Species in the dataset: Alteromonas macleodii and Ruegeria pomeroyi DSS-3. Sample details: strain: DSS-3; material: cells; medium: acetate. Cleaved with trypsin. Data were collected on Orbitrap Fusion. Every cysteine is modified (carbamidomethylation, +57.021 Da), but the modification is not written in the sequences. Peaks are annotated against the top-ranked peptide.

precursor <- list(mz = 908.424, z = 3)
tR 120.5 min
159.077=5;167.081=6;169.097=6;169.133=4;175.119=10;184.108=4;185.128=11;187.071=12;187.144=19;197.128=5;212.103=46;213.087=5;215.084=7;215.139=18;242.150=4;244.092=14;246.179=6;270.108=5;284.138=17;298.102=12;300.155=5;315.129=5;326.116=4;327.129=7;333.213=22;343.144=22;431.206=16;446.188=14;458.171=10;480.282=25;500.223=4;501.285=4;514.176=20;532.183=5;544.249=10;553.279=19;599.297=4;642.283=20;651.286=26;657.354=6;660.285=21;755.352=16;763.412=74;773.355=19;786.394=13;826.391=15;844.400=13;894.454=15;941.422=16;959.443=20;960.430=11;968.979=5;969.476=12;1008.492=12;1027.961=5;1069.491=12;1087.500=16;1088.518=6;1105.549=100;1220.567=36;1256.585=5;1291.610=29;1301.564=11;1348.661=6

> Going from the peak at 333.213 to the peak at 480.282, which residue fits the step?
A residue mass of 147.068, that of phenylalanine (F), matches the observed gap of 147.069.

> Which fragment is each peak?
y2 +VK at 246.179, y3 +S at 333.213, y4 +F at 480.282, y6 +PW at 763.412, y7 +M at 894.454, y8 +N at 1008.492, y9 +P at 1105.549, y9^2 at 553.279, y10 +D at 1220.567, y11 +A at 1291.610, b2 +EG at 187.071, b5 +EDT at 532.183, b6 +K at 660.285, b7 +I at 773.355, b8 +A at 844.400, b9 +D at 959.443, b10 +Q at 1087.500, b10^2 at 544.249, y9-NH3 at 1088.518, b3-H2O at 298.102, b5-H2O at 514.176, b6-H2O at 642.283, b7-H2O at 755.352, b8-H2O at 826.391, b9-H2O at 941.422, b10-H2O at 1069.491, b12-H2O at 1301.564, b12-H2O^2 at 651.286, a2 at 159.077, int PN-CO at 184.108, int IA at 185.128, int TL-CO at 187.144, int TL-H2O at 197.128, int PN at 212.103, int DP at 213.087, int TL at 215.139, int DQ at 244.092, int PW at 284.138, int IAD at 300.155, int ADQ at 315.129, int DPN at 327.129, int PNM at 343.144, int PWF at 431.206, int DPNM at 458.171

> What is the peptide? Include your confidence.
EGEDTKIADQMTLADPNMPWFSVK
ID confidence: very strong

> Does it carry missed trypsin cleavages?
1, on the C-terminal side of K6.

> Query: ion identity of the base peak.
The signal at m/z 1105.549 corresponds to y9, namely the last 9 residues (PNMPWFSVK), charge 1+.

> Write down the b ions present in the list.
b2, b5, b6, b7, b8, b9 and b10.